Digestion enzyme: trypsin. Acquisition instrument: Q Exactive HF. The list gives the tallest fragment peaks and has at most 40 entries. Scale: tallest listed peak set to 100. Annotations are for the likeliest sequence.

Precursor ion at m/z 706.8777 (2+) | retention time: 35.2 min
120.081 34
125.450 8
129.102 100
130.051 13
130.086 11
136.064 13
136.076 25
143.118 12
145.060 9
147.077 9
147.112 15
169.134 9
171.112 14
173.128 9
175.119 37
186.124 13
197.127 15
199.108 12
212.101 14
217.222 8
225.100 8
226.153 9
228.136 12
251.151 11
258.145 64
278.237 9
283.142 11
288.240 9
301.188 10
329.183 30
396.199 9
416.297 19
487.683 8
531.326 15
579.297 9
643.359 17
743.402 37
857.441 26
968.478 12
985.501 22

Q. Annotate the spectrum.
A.
175.119 y1
416.297 y3
531.326 y4
743.402 y6
857.441 y7
985.501 y8
145.060 b2
258.145 b3
329.183 b4
968.478 y8-NH3
301.188 a4

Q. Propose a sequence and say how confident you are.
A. SGLAVQNPDDLKR, firm

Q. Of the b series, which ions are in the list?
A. b2, b3 and b4.

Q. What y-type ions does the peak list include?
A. y1, y3, y4, y6, y7 and y8.

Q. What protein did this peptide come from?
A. UBX domain-containing protein 1 (Aud_006453, A0A8E0QWG1, Aspergillus udagawae), residues 135 to 147; number of other genes with the same peptide: 4.

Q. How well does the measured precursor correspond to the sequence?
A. A theoretical m/z of 706.8782 puts the error at -0.8 ppm.